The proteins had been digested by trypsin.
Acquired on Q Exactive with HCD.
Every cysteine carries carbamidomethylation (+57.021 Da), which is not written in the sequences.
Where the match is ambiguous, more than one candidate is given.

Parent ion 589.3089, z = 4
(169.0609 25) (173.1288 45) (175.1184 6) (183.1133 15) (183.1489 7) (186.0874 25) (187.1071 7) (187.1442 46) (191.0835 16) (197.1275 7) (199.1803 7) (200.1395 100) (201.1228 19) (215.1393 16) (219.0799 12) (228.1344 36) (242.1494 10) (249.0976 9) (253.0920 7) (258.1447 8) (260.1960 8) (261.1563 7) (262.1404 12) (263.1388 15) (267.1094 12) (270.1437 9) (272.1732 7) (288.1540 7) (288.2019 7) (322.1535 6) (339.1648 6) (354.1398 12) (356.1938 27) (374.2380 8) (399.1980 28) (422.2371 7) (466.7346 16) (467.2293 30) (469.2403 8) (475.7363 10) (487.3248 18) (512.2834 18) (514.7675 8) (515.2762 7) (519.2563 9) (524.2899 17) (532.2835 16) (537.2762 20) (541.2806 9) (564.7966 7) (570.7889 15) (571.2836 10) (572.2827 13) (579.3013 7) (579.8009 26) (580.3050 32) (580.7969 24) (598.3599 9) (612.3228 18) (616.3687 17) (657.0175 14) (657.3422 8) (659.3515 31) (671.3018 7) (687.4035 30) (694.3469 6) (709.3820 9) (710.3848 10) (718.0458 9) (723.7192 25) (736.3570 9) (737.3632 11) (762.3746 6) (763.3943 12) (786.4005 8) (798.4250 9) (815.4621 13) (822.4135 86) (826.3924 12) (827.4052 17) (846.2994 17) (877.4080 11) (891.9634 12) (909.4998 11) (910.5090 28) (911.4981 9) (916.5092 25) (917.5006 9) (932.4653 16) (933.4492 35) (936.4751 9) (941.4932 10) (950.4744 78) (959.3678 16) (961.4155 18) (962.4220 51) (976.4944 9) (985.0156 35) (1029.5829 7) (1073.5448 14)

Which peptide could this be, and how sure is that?
GQSLSVETKEHELTQAELNLK - confident, 99%

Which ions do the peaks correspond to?
m/z 260.1960: y2
m/z 374.2380: y3
m/z 487.3248: y4
m/z 616.3687: y5
m/z 687.4035: y6
m/z 815.4621: y7
m/z 916.5092: y8
m/z 1029.5829: y9
m/z 891.9634: y15++
m/z 941.4932: y16++
m/z 985.0156: y17++
m/z 657.0175: y17+++
m/z 723.7192: y19+++
m/z 186.0874: b2
m/z 598.3599: y5-H2O
m/z 798.4250: y7-NH3
m/z 976.4944: y17-NH3++
m/z 169.0609: b2-NH3

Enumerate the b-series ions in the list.
b2.